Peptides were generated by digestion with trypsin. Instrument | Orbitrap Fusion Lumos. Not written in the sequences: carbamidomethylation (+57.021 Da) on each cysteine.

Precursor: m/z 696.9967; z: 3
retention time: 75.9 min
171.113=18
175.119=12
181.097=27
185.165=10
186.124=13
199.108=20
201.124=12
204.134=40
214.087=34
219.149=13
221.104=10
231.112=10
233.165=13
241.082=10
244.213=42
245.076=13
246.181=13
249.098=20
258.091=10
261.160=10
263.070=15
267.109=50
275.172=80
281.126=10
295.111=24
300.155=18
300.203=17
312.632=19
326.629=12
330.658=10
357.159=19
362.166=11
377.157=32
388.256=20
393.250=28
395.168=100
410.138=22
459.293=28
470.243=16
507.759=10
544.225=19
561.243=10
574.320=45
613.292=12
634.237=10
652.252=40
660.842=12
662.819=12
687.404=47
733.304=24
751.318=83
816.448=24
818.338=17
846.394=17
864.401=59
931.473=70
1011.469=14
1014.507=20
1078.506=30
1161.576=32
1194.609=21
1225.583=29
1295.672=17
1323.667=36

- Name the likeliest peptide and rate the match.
  EHQPCVIFM(ox)DEIDAIAGK
Confidence in the match: confident

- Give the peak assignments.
  395.168 (b3); 751.318 (b6); 275.172 (y3); 931.473 (y9); 864.401 (b7); 267.109 (b2); 687.404 (y7); 574.320 (y6); 204.134 (y2); 652.252 (b5); 1161.576 (y11-64); 377.157 (b3-18); 1078.506 (y10); 1225.583 (y11); 459.293 (y5); 816.448 (y8); 733.304 (b6-18); 295.111 (FM(ox) internal); 410.138 (FM(ox)D internal); 388.256 (y4); 1014.507 (y10-64); 249.098 (b2-18); 357.159 (PCV internal); 300.155 (IDA internal); 846.394 (b7-18); 470.243 (PCVI internal); 263.070 (M(ox)D internal); 1011.469 (b8); 233.165 (IF-28 internal); 245.076 (DE internal); 186.124 (y2-18); 613.292 (y11^2); 326.629 (b5^2); 261.160 (IF internal); 634.237 (b5-18); 258.091 (PC internal)